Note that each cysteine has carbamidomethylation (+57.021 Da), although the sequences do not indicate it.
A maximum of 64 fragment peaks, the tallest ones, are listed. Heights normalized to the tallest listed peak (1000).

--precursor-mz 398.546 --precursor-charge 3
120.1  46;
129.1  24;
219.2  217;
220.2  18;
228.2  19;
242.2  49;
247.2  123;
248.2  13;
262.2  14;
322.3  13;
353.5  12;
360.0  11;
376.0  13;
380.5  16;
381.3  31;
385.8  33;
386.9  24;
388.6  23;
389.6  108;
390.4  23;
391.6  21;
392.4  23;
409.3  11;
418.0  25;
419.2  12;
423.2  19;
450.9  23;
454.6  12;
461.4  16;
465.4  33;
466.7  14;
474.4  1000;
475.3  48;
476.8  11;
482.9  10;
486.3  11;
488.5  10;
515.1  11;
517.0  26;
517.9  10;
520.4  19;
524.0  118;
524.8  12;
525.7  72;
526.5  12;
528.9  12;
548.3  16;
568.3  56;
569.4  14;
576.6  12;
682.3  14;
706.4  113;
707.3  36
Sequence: FVLKPSMEDK
ID confidence: 99%
Mods: none | Formula: C54H88N12O16S | Monoisotopic mass: 1192.6162 Da | Bond coverage: 4 of 9 | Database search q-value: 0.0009
Ions assigned: 129.1 [y1-H2O] | 219.2 [a2] | 247.2 [b2] | 418.0 [y7(2+)] | 465.4 [y8-H2O(2+)] | 474.4 [y8(2+)] | 524.0 [y9(2+)] | 706.4 [y6] | 707.3 [y6 iso1]

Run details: Sample origin: Magallana gigas. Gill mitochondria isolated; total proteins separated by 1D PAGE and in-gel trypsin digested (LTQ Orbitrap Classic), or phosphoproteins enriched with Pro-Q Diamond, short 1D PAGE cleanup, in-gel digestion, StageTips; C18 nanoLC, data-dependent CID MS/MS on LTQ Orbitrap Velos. Recorded for this sample: material: gill mitochondria; extract: phosphoprotein-enriched mitochondrial proteins. Proteins were proteolysed with trypsin. Expect fragment mass errors of up to 0.5 m/z.